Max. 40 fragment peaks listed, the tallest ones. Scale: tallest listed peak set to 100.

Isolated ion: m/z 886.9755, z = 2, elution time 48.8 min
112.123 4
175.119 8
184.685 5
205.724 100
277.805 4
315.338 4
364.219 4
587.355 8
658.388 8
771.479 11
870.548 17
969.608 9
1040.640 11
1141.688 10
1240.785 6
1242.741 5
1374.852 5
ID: EAGDGTTTAVVIAGELLR (99%)
Mods: none; Molecular formula: C75H129N21O28; Calculated monoisotopic mass: 1771.9316 Da; Bond coverage: 9 of 17; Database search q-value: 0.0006; Observed mass: 1771.936 Da
Peak labels: 175.12 y1, 587.36 y5, 658.39 y6, 771.48 y7, 870.55 y8, 969.61 y9, 1040.64 y10, 1141.69 y11, 1242.74 y12

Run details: Sample source (organism): Pyrococcus furiosus. Experimental condition: strain: HisOnly; material: His-tag affinity eluate from cell lysate; genotype: plasmid expressing 6xHis-tag only; treatment: pulldown bait: His-tag only (control); time: 12 hours growth; medium: half-strength SME with yeast extract, peptone, pyruvate; setting: 95 °C, anaerobic. Enzyme used for proteolysis: trypsin. For these measurements the instrument was Q Exactive HF.